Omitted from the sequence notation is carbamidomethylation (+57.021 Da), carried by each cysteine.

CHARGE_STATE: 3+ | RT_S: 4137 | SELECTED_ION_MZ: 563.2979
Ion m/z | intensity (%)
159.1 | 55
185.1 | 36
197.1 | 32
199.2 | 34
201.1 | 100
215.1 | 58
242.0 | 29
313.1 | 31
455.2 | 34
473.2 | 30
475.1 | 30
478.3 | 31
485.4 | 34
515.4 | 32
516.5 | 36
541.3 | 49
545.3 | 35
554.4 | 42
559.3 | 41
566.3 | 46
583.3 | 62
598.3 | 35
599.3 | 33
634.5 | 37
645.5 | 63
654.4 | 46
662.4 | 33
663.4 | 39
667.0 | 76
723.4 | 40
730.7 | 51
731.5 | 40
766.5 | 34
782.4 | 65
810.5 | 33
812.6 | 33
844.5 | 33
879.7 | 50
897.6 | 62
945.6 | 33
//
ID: ELLSNWYHFLVTR[+10.0083] (almost certain, 99%)
Chemical formula: C74[13C]6H116N16[15N]4O20 | Calculated mass: 1686.8757 Da | Error: -2.3 ppm | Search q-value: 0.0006 | Protein's organism: Homo sapiens
Matched peaks:
- y1 +R[+10.0083], 185.1
- y5, 645.5
- y6 +H, 782.4
- y7 +Y, 945.6
- y7^2, 473.2
- y8^2 +W, 566.3
- y10^2 +SN, 667.0
- y11^2 +L, 723.4
- a2, 215.1
- imm W, 159.1

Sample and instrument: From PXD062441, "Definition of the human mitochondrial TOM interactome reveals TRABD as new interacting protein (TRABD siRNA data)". Origin (species): Homo sapiens. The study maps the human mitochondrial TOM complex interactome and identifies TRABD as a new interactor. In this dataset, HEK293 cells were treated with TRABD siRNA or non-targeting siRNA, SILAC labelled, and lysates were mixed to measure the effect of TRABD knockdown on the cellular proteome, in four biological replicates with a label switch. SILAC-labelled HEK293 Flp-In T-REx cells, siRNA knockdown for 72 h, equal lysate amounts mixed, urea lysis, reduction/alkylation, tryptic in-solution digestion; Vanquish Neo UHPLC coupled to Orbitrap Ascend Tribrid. Sample details: strain: HEK293 Flp-In T-REx; material: whole cell lysate; medium: SILAC DMEM high glucose with 10% dialyzed FBS; time: 72 h after siRNA transfection; silac mix: TRABD siRNA versus non-targeting siRNA. Cleavage enzyme: trypsin. Fragment spectra were generated by HCD and measured on Orbitrap Ascend. Expect fragment mass errors of up to 0.5 m/z.